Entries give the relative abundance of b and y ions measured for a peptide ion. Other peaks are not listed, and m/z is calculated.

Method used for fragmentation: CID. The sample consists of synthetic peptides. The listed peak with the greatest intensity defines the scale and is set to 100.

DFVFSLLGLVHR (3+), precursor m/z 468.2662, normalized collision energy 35
175.1190 4 y1
206.1268 1 y3²⁺
262.6688 1 y4²⁺
263.1026 31 b2
291.1795 1 y5²⁺
312.1779 1 y2
347.7216 1 y6²⁺
362.1711 13 b3
404.2636 2 y7²⁺
411.2463 2 y3
447.7796 7 y8²⁺
509.2395 1 b4
521.3138 61 y9²⁺
524.3303 1 y4
570.8480 100 y10²⁺
581.3518 1 y5
596.2715 1 b5
614.8398 1 b11²⁺
644.3823 1 y11²⁺
694.4359 1 y6
709.3555 1 b6
807.5200 1 y7
822.4396 1 b7
879.4611 1 b8
894.5519 1 y8

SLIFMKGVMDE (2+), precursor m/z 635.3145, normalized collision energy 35
201.1234 14 b2
263.0874 39 y2
314.2074 32 b3
389.2200 1 b7²⁺
394.1279 43 y3
405.1802 1 y7²⁺
461.2758 15 b4
493.1963 2 y4
504.2745 7 b9²⁺
535.2565 40 y9²⁺
550.2177 28 y5
561.7880 29 b10²⁺
592.3163 23 b5
678.3127 24 y6
720.4113 20 b6
777.4327 2 b7
809.3532 50 y7
876.5012 67 b8
956.4216 100 y8
1007.5417 71 b9
1069.5056 45 y9
1122.5686 22 b10

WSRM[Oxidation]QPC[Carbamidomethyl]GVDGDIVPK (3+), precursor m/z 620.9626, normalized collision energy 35
244.1656 39 y2
274.1186 4 b2
286.1761 6 y5²⁺
289.1312 2 b4²⁺
343.2340 7 y3
353.1605 7 b5²⁺
372.2003 5 y7²⁺
401.6869 10 b6²⁺
421.7346 7 y8²⁺
430.2197 8 b3
450.2453 7 y9²⁺
456.3181 23 y4
481.7022 53 b7²⁺
510.2129 24 b8²⁺
530.2606 30 y10²⁺
559.7471 60 b9²⁺
571.3450 16 y5
577.2551 20 b4
578.7870 100 y11²⁺
617.2606 3 b10²⁺
628.3665 24 y6
645.7714 5 b11²⁺
703.2848 47 b12²⁺
705.3137 48 b5
716.3340 14 y13²⁺
743.3934 100 y7
759.8268 20 b13²⁺
794.3845 26 y14²⁺
802.3665 9 b6
809.3610 73 b14²⁺
837.9005 54 y15²⁺
842.4618 23 y8
857.8875 18 b15²⁺
899.4833 58 y9
962.3971 4 b7
1019.4186 3 b8
1059.5139 11 y10
1118.4869 2 b9
1156.5667 7 y11
1431.6606 1 y13
1518.6464 1 b13

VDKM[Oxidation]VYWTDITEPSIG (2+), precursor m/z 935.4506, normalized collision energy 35
276.1554 1 y3
343.1976 1 b3
373.2082 52 y4
490.2330 2 b4
502.2508 5 y5
520.2495 1 b8²⁺
577.7630 1 b9²⁺
589.3014 11 b5
603.2985 6 y6
634.3050 1 b10²⁺
684.8289 1 b11²⁺
716.3825 5 y7
749.3502 3 b12²⁺
752.3647 26 b6
797.8765 3 b13²⁺
828.4029 2 y14²⁺
831.4094 6 y8
841.3925 9 b14²⁺
897.9346 36 b15²⁺
938.4440 2 b7
1039.4917 15 b8
1118.5364 22 y10
1154.5187 11 b9
1267.6028 27 b10
1281.5997 13 y11
1368.6504 16 b11
1380.6682 1 y12
1497.6930 100 b12
1527.7036 1 y13
1655.7986 1 y14
1681.7778 1 b14
1770.8254 1 y15